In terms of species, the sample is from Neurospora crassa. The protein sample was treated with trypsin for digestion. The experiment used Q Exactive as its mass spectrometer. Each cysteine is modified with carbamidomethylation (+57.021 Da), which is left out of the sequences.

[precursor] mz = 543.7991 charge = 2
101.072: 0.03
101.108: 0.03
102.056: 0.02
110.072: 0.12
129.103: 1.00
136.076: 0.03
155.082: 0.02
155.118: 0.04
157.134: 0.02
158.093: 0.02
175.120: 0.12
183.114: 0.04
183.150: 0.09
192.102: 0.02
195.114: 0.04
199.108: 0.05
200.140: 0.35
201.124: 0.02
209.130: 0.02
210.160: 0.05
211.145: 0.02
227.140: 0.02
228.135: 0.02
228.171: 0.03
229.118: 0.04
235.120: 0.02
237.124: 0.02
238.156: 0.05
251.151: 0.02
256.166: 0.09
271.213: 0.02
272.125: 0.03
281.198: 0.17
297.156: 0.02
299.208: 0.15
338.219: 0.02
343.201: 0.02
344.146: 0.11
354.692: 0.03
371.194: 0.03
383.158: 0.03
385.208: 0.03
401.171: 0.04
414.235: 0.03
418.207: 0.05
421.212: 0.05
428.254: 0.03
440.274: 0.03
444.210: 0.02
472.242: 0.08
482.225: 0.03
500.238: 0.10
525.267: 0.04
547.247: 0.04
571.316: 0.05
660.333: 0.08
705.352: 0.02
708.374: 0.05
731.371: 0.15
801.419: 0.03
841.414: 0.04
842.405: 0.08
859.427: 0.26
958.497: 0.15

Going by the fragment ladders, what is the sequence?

Converting the precursor at m/z 543.7991 (2+) to neutral mass gives 1085.584 Da.

y ladder from the C-terminus, baseline water + proton = 19.018:
y1 175.120: +156.102 = R
y3 418.207: +243.087 = a mass that would fit D + Q, or E + N, or G + W
y4 547.247: +129.040 = E
y5 660.333: +113.086 = L/I
y6 731.371: +71.038 = A
y7 859.427: +128.056 = Q
y8 958.497: +99.070 = V
From the final y ion to the whole peptide (MH+): 128.09 = K

From these steps alone: KVQALE<243.087>R. Leu and Ile weigh the same, so both are written L.

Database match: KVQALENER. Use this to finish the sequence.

NE accounts for the 243.087 gap (calc. 243.086).
Whole peptide: calculated 1085.583 Da, measured 1085.584.

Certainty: almost certain
Labelled peaks: 101.07 (Imm-Q); 101.11 (a(1)); 102.06 (Imm-E); 158.09 (y(1)-NH3); 175.12 (y(1)); 210.16 (b(2)-H2O); 211.15 (b(2)-NH3); 228.17 (b(2)); 338.22 (b(3)-H2O); 418.21 (y(3)); 421.21 (y(7)-H2O(2+)); 547.25 (y(4)); 660.33 (y(5)); 731.37 (y(6)); 841.41 (y(7)-H2O); 842.41 (y(7)-NH3); 859.43 (y(7)); 958.50 (y(8))